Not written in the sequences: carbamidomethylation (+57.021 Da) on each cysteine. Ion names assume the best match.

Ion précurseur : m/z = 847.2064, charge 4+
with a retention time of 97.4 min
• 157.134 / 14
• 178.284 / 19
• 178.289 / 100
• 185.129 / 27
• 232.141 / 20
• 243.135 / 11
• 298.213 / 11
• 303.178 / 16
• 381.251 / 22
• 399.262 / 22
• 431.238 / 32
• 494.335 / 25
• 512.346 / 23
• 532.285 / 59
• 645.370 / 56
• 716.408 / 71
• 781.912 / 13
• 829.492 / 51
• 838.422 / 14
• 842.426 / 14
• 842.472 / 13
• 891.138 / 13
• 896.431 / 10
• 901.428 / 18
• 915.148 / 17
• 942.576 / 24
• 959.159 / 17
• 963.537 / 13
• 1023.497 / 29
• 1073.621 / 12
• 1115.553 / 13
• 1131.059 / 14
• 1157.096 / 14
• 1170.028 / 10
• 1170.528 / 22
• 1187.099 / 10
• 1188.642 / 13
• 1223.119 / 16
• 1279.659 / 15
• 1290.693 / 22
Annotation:
y7 716.408
y5 532.285
y6 645.370
y8 829.492
y4 431.238
b2 185.129
b5-H2O 494.335
y9 942.576
b5 512.346
b12 1290.693
b4-H2O 381.251
b4 399.262
y2 232.141
y3 303.178
b22^2 1157.096
a2 157.134
y11 1188.642
y10 1073.621
b3 298.213
int IE 243.135
Top hit: ALITLPENAHVMPPVVIEDASDMLLAITQAGR (fairly high)
PTMs: none; Error: +5.3 ppm; Backbone bonds with an ion: 15 of 31; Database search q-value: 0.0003; From protein: DNA topoisomerase 4 subunit A (parC, P0AFI3); Precursor neutral mass: 3384.796 Da; Stretches of unproven order: A1-L2, P6-M12, P13-S21, G31-R32

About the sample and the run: The biological source of the sample is Escherichia coli. Recorded for this sample: fraction: peptide SEC fraction 5. Protease for the digest: trypsin. Setup: Orbitrap Fusion Lumos, HCD.